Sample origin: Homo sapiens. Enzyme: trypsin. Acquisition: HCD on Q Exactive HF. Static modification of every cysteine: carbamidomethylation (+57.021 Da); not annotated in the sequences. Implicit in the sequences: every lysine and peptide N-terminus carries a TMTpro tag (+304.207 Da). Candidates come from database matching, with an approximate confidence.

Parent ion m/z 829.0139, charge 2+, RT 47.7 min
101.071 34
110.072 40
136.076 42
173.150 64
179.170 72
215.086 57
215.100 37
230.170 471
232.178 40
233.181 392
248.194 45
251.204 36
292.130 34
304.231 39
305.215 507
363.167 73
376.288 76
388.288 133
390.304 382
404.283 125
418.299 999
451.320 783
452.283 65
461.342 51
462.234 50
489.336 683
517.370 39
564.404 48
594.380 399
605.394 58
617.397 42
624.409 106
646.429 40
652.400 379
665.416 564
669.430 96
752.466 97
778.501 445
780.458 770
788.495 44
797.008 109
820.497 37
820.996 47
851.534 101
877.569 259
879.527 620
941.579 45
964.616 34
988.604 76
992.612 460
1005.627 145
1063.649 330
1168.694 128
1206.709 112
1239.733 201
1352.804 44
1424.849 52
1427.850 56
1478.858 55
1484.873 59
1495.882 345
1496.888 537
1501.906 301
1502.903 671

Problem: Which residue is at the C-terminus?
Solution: Lysine, K.

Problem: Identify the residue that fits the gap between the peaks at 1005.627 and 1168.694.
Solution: gap=163.067; residue=tyrosine (Y); residue mass=163.063

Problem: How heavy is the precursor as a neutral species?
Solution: In daltons, 1656.013, from (m/z − 1.00728) × 2.

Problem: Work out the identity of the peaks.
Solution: 101.07 imm. Q, 136.08 imm. Y, 292.13 internal-YQ, 305.22 intact tag, 363.17 internal-AYQ, 390.30 a1, 418.30 b1, 451.32 y1, 461.34 a2, 462.23 internal-AYQV, 489.34 b2, 594.38 y2, 624.41 a3, 652.40 b3, 665.42 y3, 752.47 a4, 778.50 y4, 780.46 b4, 820.50 p-NH3²⁺, 821.00 p-NH3²⁺+i, 851.53 a5, 877.57 y5, 879.53 b5, 964.62 a6, 988.60 y6-NH3, 992.61 b6, 1005.63 y6, 1063.65 b7, 1168.69 y7, 1206.71 b8, 1239.73 y8

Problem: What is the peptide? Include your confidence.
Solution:
* LAYQVLAE(me)K (high, 90%)

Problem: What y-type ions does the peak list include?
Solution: y1, y2, y3, y4, y5, y6, y7 and y8.

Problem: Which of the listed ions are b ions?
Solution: b1, b2, b3, b4, b5, b6, b7 and b8.

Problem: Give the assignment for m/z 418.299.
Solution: The ion at m/z 418.299 is b1, corresponding to the first residue (L), charge 1+.